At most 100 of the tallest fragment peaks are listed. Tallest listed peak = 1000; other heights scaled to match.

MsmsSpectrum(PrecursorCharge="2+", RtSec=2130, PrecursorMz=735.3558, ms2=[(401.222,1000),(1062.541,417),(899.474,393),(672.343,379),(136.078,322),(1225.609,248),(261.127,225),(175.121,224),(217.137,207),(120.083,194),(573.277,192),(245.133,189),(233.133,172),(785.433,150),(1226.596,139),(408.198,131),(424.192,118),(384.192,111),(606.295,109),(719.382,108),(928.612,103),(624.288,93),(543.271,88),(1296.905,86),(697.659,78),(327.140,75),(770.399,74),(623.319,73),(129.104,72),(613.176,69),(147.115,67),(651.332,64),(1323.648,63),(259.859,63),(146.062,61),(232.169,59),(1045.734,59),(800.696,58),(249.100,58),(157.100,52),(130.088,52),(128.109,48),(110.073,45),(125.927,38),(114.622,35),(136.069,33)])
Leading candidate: FPYYNIVGDPER
Confidence: 0.99
Formula: C69H96N16O20; Monoisotopic mass: 1468.6987 Da; Mass error: -1.1 ppm; Explained intensity: 73%; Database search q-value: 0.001; Precursor neutral mass: 1468.697 Da; Order not shown by the fragments: F1-P2, G8-D9, P10-E11
Fragment annotation:
immonium F: 120.083
int. VG-CO: 129.104
immonium Y: 136.078
int. VG: 157.100
y1: 175.121
a2: 217.137
int. PY-CO: 233.133
b2: 245.133
int. PY: 261.127
int. YY: 327.140
y3-NH3: 384.192
y3: 401.222
b3: 408.198
int. PYY: 424.192
y5: 573.277
y6: 672.343
y7: 785.433
y8: 899.474
y9: 1062.541
y10: 1225.609

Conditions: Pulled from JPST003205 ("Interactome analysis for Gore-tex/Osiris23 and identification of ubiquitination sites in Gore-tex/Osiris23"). The sample originates from Drosophila melanogaster. Recorded for this sample: strain: Schneider 2 (S2) cells; material: cultured cells; medium: Sf-900II serum-free medium. Protease for the digest: trypsin.